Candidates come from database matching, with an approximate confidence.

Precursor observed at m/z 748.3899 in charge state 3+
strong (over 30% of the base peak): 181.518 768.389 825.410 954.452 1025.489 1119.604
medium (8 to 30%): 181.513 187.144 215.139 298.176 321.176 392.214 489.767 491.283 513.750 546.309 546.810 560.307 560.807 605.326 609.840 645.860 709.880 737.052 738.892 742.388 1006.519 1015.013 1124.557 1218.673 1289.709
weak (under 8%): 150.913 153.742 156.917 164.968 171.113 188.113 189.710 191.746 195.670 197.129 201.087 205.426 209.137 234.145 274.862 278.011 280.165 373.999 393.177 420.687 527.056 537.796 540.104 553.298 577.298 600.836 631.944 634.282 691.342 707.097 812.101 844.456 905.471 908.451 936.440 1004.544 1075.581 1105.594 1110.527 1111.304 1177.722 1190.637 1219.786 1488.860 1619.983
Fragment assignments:
825.410,y8
1025.489,y10
954.452,y9
1119.604,b10
768.389,y7
1124.557,y11
321.176,y3
1006.519,b9
392.214,y4
605.326,y6
215.139,b2
298.176,b3-H2O
709.880,b13 2+
187.144,a2
609.840,b11 2+
1015.013,y19 2+
1218.673,b11
560.807,b10 2+ 13C
560.307,b10 2+
491.283,y5
1289.709,b12
742.388,p-H2O 3+
234.145,y2
600.836,b11-H2O 2+
936.440,y9-H2O
197.129,b2-H2O
201.087,internal AE
171.113,internal VA
Peptide: LTTLNGKDYLVAEGYNVASSK 99%
Modifications: none | Molecular formula: C99H159N25O34 | Calculated mass: 2242.1481 Da | Explained intensity: 66% | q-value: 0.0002 | Source protein: Radial spoke head protein 9 homolog (RSP9, Q27YU5) | Protein positions: 52-72 | Species: Chlamydomonas reinhardtii | Neutral mass: 2242.148 Da | Order taken from the database: L1-T2, T3-Y9, S20-K21

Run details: Origin (species): Chlamydomonas reinhardtii. The sample: strain: CC-4422 (dhc1b-3, mt+); genotype: dhc1b-3 temperature-sensitive dynein-2 heavy chain mutant; material: cilia; treatment: 34 °C for 10 hours, in situ DSSO cross-linking; medium: Tris-acetate-phosphate (TAP); extract: DSSO cross-linked peptides, size exclusion chromatography fraction; fraction: SEC C4. The protein sample was treated with trypsin for digestion. Data acquired on Orbitrap Eclipse.